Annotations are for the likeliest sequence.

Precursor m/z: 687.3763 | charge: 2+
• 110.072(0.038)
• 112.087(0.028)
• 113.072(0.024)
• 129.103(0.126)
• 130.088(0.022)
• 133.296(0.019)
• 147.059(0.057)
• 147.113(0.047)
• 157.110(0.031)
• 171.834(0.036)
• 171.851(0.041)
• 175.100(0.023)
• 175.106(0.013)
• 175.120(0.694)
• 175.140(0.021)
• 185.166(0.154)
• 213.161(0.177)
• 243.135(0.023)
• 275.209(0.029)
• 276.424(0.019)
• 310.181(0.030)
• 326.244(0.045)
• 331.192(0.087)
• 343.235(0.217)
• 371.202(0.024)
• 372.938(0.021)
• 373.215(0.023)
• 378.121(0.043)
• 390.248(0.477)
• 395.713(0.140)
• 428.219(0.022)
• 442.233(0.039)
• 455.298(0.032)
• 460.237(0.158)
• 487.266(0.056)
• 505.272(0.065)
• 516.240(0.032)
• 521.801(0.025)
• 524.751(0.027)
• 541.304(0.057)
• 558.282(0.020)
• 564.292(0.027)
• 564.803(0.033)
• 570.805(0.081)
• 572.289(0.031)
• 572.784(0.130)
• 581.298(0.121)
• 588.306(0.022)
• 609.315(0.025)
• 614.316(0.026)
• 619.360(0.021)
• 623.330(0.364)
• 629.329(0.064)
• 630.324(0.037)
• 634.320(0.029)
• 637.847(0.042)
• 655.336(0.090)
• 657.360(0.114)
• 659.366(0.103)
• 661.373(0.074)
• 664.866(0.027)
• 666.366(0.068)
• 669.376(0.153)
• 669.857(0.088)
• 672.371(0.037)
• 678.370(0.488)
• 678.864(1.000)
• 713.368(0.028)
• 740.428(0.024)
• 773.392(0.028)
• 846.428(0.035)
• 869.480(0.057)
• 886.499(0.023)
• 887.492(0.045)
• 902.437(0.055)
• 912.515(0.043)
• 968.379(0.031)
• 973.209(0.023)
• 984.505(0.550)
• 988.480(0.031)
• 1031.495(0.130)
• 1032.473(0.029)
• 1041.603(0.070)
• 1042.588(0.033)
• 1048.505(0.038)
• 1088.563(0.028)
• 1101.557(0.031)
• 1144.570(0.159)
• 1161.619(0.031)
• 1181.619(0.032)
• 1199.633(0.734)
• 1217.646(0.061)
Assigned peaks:
175.120 y1 +R
390.248 y3 +SK
505.272 y4 +D
661.373 y5 +R
331.192 y5 2+
395.713 y6 2+ +E
460.237 y7 2+ +E
1048.505 y8 +E
524.751 y8 2+
581.298 y9 2+ +L
637.847 y10 2+ +L
213.161 b2 +VL
326.244 b3 +L
713.368 b6 +EEE
869.480 b7 +R
984.505 b8 +D
1199.633 b10 +SK
157.110 y1-H2O
373.215 y3-NH3
487.266 y4-H2O
773.392 y6-NH3
902.437 y7-NH3
1031.495 y8-NH3
516.240 y8-NH3 2+
1144.570 y9-NH3
572.289 y9-H2O 2+
572.784 y9-NH3 2+
629.329 y10-NH3 2+
1181.619 b10-H2O
185.166 a2
678.370 prec-H2O 2+
678.864 prec-NH3 2+
243.135 internal LE
112.087 R-NH3 immonium
Putative peptide: VLLEEERDSKR, almost certain
Modified residues: none | Formula: C57H100N18O21 | Bonds covered: 9 of 10 | Protein match: Small ribosomal subunit protein bS1 (rpsA, Q726F8) | Location: 188-198 | Taxon: Nitratidesulfovibrio vulgaris

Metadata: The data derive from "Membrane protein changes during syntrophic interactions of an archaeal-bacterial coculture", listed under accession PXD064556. The study's record names Nitratidesulfovibrio vulgaris str. Hildenborough and Methanococcus maripaludis S2. The sample: material: whole cells; medium: CCMA medium, anaerobic, 37 °C; time: stationary phase. Enzymatic digestion was performed using trypsin. Fragmentation: HCD; instrument: Orbitrap Exploris 480.